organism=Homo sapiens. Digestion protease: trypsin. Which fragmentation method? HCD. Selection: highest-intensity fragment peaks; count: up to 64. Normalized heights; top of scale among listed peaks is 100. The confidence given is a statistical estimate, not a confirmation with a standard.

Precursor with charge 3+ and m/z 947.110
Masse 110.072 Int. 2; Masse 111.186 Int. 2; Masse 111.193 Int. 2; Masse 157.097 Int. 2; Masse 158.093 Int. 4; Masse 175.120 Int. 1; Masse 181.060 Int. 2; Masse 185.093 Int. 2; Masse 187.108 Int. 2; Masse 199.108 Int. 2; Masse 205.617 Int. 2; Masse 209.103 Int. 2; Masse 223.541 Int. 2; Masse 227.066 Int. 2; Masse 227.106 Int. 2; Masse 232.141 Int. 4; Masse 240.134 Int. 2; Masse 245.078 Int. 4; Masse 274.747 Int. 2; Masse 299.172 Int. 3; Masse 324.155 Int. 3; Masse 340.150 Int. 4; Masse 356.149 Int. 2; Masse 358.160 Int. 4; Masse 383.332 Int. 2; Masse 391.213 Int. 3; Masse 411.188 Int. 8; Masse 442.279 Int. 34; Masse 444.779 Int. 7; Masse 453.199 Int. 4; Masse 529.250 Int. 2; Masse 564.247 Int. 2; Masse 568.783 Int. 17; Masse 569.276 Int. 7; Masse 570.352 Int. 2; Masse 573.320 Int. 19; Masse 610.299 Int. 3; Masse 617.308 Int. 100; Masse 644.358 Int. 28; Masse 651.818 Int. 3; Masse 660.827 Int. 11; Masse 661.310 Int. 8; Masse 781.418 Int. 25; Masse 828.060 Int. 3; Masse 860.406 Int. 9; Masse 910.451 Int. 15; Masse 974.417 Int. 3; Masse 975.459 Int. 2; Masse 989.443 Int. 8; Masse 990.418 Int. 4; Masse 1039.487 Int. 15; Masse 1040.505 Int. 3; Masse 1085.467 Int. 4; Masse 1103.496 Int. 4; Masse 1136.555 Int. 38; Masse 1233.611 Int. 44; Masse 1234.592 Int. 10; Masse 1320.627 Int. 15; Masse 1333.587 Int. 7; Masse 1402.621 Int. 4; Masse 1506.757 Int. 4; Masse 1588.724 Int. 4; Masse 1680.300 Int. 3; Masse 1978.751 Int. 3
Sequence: EDLAYM[Oxidation]NHIMVSVSPPEEHAMPIGR (98%)
Chemical formula: C122H191N33O39S3; Intensity explained: 81%; Cleavages seen: 14 of 24; Protein match: Transcription factor ETV6 (ETV6, P41212); Location: 310-334
Assignments: {"175.120": "y1", "232.141": "y2", "442.279": "y4", "573.320": "y5", "644.358": "y6", "781.418": "y7", "391.213": "y7^2", "910.451": "y8", "1136.555": "y10", "568.783": "y10^2", "1233.611": "y11", "617.308": "y11^2", "660.827": "y12^2", "1506.757": "y14", "828.060": "y22^3", "245.078": "b2", "358.160": "b3", "1103.496": "b9", "1333.587": "b11", "158.093": "y1-NH3", "651.818": "y12-H2O^2", "227.066": "b2-H2O", "340.150": "b3-H2O", "411.188": "b4-H2O", "1039.487": "b9-CH4SO", "1085.467": "b9-H2O", "1402.621": "b12-H2O", "1588.724": "b14-H2O", "157.097": "SP-CO internal", "185.093": "SP internal", "187.108": "VS internal", "199.108": "PE-CO internal", "209.103": "HA internal", "227.106": "PE internal", "324.155": "PPE internal", "356.149": "PEE internal", "453.199": "PPEE internal", "564.247": "PEEHA internal", "110.072": "imm. H"}